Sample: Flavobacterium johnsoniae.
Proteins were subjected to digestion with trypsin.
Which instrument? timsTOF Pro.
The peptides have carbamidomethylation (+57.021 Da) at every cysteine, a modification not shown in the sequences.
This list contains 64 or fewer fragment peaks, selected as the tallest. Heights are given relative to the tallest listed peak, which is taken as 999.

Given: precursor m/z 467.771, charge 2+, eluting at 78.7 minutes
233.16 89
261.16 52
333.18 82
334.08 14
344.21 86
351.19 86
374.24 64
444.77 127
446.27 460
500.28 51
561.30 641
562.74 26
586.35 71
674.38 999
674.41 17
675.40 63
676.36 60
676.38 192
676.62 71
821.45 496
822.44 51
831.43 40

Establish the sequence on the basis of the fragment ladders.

The precursor has m/z 467.771 and charge 2+, which gives a neutral mass of 933.527 Da.

y series, read from the C-terminus, starting from water plus a proton (19.018):
y? 333.18: +314.16 = a gap that could be K + W
y? 446.27: +113.09 = L/I
y? 561.30: +115.03 = D
y? 674.38: +113.08 = L/I
y? 821.45: +147.07 = F
Between the last y ion and the whole peptide (MH+): 113.08 = L/I

b series (read from the N-terminus; start 1.007, a proton):
b2 261.16: +260.15 = a gap that could be F + L/I
b3 374.24: +113.08 = L/I

Putting the steps together: LFLDL[314.16]. This is not a full sequence. Mass does not tell L from I, so L stands for either.

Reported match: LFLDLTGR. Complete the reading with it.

314.16 Da is TGR, whose residues add up to 314.170.
Total: 933.528 Da calculated, 933.527 Da from the precursor.

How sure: firm, 99%
Peak identities: y6 at 674.38, y5 at 561.30, y7 at 821.45, y4 at 446.27, a2 at 233.16, y3 at 333.18, b3 at 374.24, b2 at 261.16